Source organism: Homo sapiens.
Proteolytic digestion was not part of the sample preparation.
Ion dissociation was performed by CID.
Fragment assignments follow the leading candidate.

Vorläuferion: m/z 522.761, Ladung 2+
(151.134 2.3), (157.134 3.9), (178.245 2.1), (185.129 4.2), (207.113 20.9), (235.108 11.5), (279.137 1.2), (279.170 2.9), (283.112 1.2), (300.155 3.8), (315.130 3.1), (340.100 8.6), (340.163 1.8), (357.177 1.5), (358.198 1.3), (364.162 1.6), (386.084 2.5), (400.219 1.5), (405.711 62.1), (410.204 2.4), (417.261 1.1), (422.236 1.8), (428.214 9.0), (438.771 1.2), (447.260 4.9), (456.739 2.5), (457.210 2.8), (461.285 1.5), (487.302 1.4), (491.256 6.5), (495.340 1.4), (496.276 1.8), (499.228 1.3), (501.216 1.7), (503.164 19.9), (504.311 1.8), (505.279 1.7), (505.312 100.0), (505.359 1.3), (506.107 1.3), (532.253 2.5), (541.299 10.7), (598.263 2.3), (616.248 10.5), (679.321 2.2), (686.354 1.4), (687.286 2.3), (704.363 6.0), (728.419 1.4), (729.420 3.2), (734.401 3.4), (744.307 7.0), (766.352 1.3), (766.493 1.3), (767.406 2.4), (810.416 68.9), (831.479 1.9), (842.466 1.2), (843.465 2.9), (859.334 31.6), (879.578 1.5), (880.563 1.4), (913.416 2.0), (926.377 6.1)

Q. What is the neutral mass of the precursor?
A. Applying (m/z − 1.00728) × 2 yields 1043.507 Da.

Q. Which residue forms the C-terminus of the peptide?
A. L/I = leucine or isoleucine.

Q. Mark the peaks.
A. [(279.170, "y2"), (447.260, "y4"), (810.416, "y7"), (405.711, "y7++"), (235.108, "b2"), (598.263, "b5"), (766.352, "b7"), (913.416, "b8"), (457.210, "b8++"), (207.113, "a2"), (364.162, "internal PEH"), (532.253, "internal PEHPA"), (679.321, "internal PEHPAF")]

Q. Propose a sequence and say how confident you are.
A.
1. SFPEHPAFL - 0.95